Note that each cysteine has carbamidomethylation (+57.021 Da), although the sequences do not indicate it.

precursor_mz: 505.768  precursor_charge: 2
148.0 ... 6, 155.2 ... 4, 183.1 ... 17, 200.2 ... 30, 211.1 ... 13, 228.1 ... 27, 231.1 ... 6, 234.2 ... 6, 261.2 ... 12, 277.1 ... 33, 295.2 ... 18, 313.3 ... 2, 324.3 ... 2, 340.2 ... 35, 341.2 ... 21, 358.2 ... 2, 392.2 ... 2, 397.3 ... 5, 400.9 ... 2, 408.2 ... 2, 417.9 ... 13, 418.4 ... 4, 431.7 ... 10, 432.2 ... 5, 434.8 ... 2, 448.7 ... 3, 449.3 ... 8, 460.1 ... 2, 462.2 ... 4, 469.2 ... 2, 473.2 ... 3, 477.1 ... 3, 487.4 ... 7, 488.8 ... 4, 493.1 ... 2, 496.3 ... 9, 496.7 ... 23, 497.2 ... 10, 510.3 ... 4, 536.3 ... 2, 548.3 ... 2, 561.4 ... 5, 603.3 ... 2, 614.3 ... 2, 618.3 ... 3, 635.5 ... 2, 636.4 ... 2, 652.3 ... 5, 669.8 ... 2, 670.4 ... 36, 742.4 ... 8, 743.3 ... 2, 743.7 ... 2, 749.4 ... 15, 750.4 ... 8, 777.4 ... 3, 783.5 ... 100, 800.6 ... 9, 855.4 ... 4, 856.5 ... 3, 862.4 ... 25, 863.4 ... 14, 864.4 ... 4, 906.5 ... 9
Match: NLLCIYSK
Match probability: 99%
Mods: only the fixed ones | Backbone bonds with an ion: 5 of 7 | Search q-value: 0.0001 | Protein's organism: Prymnesium parvum | Neutral mass: 1009.521 Da | Order not shown by the fragments: N1-L2, S7-K8
Fragment matches: a2 at 200.2 | b2-NH3 at 211.1 | b2 at 228.1 | y2 at 234.2 | a3 at 313.3 | b3-NH3 at 324.3 | y3 at 397.3 | prec-H2O^2 at 496.7 | y4 at 510.3 | b5 at 614.3 | y5-H2O at 652.3 | y5 at 670.4 | a6 at 749.4 | b6 at 777.4 | y6 at 783.5

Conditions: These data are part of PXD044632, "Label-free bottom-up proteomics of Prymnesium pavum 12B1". The origin of the sample is Prymnesium parvum. Conditions of this sample: strain: 12B1; material: lyophilized cell pellet; extract: tryptic peptides (urea/SDS lysate). Cleavage enzyme: trypsin. Spectra were acquired by CID fragmentation; the instrument was Orbitrap Fusion. Expect fragment mass errors of up to 0.5 m/z.